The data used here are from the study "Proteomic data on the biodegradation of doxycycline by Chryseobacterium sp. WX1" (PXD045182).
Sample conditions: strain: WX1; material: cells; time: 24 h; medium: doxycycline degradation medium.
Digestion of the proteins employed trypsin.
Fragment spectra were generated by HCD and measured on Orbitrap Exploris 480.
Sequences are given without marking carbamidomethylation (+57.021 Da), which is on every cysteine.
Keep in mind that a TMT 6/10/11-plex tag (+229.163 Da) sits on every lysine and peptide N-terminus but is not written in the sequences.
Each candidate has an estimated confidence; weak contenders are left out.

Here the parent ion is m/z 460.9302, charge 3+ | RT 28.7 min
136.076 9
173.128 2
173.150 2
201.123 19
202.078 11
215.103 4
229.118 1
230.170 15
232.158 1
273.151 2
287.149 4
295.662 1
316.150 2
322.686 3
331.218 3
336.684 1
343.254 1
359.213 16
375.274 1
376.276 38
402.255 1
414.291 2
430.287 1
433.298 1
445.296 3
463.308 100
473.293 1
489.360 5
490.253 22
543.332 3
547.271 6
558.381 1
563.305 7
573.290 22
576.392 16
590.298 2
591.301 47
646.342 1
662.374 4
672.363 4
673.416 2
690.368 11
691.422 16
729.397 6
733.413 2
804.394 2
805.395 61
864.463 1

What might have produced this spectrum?
EMTVDISK
Estimated confidence: high, 99%
Not ruled out: none found

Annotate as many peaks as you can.
173.128: internal-TV-CO
201.123: internal-TV
215.103: internal-VD
229.118: internal-DI
230.170: cleaved tag
232.158: y2²⁺
316.150: internal-TVD
331.218: a1
359.213: b1
376.276: y1
445.296: y2-H2O
463.308: y2
490.253: b2
558.381: y3-H2O
563.305: a3
573.290: b3-H2O
576.392: y3
591.301: b3
662.374: a4
672.363: b4-H2O
690.368: b4
691.422: y4
805.395: b5

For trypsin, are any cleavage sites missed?
None were missed.

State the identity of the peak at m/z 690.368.
Ion b4 is the peak at m/z 690.368: the first 4 residues (EMTV), charge 1+.

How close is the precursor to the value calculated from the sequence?
The calculated m/z equals 460.9318; accordingly, the error equals -3.5 ppm.